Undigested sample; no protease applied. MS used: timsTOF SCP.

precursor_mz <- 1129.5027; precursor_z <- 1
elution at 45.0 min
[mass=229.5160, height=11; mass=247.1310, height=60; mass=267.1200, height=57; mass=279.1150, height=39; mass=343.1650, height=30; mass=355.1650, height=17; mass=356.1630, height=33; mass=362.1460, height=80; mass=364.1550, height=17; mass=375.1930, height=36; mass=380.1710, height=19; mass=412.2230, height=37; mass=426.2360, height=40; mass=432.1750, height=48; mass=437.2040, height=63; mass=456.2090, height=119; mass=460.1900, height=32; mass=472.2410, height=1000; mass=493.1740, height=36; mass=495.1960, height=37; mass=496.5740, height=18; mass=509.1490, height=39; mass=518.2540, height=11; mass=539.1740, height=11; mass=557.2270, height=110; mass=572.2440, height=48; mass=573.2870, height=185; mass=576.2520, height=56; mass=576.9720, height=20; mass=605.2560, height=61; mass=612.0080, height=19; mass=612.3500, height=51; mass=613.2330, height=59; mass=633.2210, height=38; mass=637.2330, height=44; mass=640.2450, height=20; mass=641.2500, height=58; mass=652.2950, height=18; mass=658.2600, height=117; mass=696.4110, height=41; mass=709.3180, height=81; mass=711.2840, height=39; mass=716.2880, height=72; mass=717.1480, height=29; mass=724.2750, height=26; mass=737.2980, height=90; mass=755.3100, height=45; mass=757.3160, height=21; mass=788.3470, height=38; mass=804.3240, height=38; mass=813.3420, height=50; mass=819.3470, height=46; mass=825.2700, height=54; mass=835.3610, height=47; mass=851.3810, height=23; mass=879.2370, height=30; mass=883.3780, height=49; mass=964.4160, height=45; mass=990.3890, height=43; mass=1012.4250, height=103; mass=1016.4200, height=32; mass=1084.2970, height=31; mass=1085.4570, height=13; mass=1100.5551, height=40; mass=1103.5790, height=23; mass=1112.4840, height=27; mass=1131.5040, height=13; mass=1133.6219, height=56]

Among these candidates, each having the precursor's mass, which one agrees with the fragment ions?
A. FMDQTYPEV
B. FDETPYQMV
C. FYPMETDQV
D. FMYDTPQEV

Best fit: D

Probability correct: 0.99
Peak identities: {"y(2) +EV": 247.13, "y(3) +Q": 375.19, "y(4) +P": 472.24, "y(5) +T": 573.29, "y(7) +YD": 851.38, "b(2) +FM": 279.12, "b(4) +YD": 557.23, "b(5) +T": 658.26, "b(6) +P": 755.31, "b(7) +Q": 883.38, "b(8) +E": 1012.43, "y(8)-H2O": 964.42, "b(5)-H2O": 640.25, "b(6)-H2O": 737.30, "parent-NH3": 1112.48, "PQE internal": 355.17, "TPQE internal": 456.21}